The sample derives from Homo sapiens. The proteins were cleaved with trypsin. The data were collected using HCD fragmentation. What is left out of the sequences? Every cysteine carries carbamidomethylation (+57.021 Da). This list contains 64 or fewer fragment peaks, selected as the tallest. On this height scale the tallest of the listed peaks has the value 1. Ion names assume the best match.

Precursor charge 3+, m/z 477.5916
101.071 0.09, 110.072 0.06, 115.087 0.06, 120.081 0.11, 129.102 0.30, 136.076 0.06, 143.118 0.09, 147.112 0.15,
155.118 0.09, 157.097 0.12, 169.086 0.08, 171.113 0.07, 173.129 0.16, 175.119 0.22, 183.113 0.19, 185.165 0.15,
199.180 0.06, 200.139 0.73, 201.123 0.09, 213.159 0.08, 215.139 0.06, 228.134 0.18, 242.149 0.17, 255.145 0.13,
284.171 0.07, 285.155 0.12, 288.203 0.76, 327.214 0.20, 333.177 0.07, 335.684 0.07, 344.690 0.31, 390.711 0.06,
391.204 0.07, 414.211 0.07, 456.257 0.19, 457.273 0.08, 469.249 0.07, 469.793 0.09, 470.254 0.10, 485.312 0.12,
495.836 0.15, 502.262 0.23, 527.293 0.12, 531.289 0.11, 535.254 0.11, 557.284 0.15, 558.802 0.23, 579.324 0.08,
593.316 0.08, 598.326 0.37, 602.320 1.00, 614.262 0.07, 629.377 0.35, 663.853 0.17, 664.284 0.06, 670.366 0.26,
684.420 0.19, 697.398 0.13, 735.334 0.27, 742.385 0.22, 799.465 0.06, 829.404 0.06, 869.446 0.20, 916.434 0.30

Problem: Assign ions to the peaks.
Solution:
m/z 175.119: y1
m/z 200.139: a2
m/z 228.134: b2
m/z 288.203: y2
m/z 335.684: y5-H2O(2+)
m/z 344.690: y5(2+)
m/z 502.262: y8(2+)
m/z 558.802: y9(2+)
m/z 593.316: y10-H2O(2+)
m/z 602.320: y10(2+)
m/z 670.366: y5-H2O

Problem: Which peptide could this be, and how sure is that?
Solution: NLSLSIDERDLR
Confidence in the match: 0.99

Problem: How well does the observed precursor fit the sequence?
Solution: Calc. m/z 477.5914, error +0.3 ppm.

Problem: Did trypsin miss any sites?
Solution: 1, C-terminal to R9.

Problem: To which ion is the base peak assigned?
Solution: At m/z 602.320: y10(2+), corresponding to the last 10 residues (SLSIDERDLR), charge 2+.